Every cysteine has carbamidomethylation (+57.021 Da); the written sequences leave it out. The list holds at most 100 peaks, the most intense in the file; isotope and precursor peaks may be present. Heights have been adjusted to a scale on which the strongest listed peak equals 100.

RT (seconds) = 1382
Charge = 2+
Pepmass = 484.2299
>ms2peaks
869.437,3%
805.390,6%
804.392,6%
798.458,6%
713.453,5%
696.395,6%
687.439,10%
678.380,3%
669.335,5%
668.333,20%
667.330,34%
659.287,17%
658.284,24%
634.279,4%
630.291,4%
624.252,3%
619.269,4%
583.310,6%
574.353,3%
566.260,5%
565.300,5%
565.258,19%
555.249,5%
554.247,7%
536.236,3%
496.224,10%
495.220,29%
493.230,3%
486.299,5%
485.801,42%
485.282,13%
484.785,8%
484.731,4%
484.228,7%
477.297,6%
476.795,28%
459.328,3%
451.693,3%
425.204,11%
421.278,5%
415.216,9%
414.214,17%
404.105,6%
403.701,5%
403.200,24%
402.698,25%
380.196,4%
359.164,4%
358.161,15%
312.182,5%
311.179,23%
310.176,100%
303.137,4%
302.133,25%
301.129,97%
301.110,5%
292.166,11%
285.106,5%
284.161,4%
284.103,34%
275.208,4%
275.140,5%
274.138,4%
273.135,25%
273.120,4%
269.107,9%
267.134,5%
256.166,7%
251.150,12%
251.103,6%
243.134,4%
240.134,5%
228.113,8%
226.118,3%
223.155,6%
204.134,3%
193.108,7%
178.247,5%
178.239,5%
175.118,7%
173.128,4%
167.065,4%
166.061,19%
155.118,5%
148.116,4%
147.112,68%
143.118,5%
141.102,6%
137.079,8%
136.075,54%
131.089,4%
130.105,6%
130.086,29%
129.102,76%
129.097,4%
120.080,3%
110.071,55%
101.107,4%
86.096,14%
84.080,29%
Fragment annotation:
y1 +K: 147.112
y2 +Y: 310.176
y3 +D: 425.204
y4 +E: 554.247
y5 +L: 667.330
y6 +H: 804.392
y6++: 402.698
b2 +YH: 301.129
b3 +L: 414.214
b5 +ED: 658.284
y1-H2O: 129.102
y1-NH3: 130.086
y2-H2O: 292.166
y4-H2O: 536.236
a2: 273.135
a5: 630.291
prec++: 484.228
internal HL-CO: 223.155
internal LE: 243.134
internal HL: 251.150
internal LED: 358.161
internal HLE: 380.196
internal HLED: 495.220
immonium K-NH3: 84.080
immonium L/I: 86.096
immonium K: 101.107
immonium H: 110.071
immonium Y: 136.075
y1-H2O iso1: 130.105
y1-NH3 iso1: 131.089
immonium Y iso1: 137.079
y1 iso1: 148.116
a2 iso1: 274.138
b2 iso1: 302.133
b2 iso2: 303.137
y2 iso1: 311.179
y2 iso2: 312.182
internal LED iso1: 359.164
y6++ iso1: 403.200
y6++ iso2: 403.701
b3 iso1: 415.216
prec++ iso1: 484.731
internal HLED iso1: 496.224
y4 iso1: 555.249
b5 iso1: 659.287
y5 iso1: 668.333
y5 iso2: 669.335
y6 iso1: 805.390
Hits: {"YHLEDYK": "near certain"}
Calculated mass: 966.4447 Da
Mass error: +0.6 ppm
Cleavages seen: 6 of 6
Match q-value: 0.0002
Measured neutral mass: 966.445 Da

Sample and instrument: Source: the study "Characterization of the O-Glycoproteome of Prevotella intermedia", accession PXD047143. The sample material stems from Prevotella intermedia ATCC 25611 = DSM 20706. Recorded for this sample: strain: ATCC 25611. Enzyme: trypsin. Instrument = Orbitrap Fusion Lumos; fragmentation = HCD.